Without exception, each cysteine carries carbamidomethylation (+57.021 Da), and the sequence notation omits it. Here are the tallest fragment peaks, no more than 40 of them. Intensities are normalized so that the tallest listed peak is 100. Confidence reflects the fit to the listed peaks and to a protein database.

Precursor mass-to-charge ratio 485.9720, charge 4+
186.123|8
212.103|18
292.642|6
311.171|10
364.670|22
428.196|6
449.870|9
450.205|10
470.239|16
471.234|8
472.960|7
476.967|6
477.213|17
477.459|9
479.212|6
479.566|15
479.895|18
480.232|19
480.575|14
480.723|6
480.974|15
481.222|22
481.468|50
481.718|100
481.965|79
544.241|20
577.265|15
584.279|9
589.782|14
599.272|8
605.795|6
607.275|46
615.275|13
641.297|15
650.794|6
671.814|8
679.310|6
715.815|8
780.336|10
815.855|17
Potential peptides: {"PNVAETERSNDSGNGEHK": "very strong, 99%"}
Modifications: none; Chemical formula: C76H121N27O33; Theoretical neutral mass: 1939.8620 Da; Mass error: -1.6 ppm; Matched intensity: 68%; Cleavages seen: 10 of 17; Observed mass: 1939.859 Da; Order not shown by the fragments: T6-S9, N10-D11, G15-K18
Ion assignments: 470.239 = y4; 584.279 = y5; 292.642 = y5 2+; 641.297 = y6; 364.670 = y7 2+; 479.212 = y9 2+; 715.815 = y13 2+; 780.336 = y14 2+; 815.855 = y15 2+; 544.241 = y15 3+; 577.265 = y16 3+; 615.275 = y17 3+; 212.103 = b2; 311.171 = b3; 607.275 = b11 2+; 650.794 = b12 2+; 679.310 = b13 2+; 481.468 = p-H2O 4+; 481.718 = p-NH3 4+; 481.965 = p-NH3 4+ 13C

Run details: Peptide fragmentation: HCD. Material: synthetic peptides.